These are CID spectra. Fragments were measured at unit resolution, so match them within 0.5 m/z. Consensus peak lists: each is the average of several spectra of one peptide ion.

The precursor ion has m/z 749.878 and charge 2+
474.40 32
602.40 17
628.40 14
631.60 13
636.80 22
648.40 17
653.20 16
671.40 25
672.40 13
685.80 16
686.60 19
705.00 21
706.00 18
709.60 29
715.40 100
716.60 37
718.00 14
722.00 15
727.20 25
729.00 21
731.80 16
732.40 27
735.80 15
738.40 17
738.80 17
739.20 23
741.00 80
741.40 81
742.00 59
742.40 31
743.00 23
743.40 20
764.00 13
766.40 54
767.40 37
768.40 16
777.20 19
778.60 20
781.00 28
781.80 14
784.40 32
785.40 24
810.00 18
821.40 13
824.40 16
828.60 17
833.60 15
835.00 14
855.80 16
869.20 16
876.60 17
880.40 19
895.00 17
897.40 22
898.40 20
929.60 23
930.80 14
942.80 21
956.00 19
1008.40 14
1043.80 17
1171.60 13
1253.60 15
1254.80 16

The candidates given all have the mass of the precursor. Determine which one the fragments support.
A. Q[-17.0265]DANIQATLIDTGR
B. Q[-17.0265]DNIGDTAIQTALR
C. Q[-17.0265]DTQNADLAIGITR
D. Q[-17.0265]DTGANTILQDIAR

Option D. b and y ion matches: 2 for A, 2 for B, 6 for C and 12 for D.

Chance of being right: 99%
Fragment ions: 474.40: y_4, 602.40: y_5, 671.40: b_7, 672.40: b_7 iso1, 715.40: y_6, 716.60: y_6 iso1, 741.00: p-H2O^2, 766.40: b_8-H2O, 784.40: b_8, 828.60: y_7, 880.40: b_9-NH3, 897.40: b_9, 929.60: y_8, 1043.80: y_9, 1171.60: y_11, 1253.60: b_12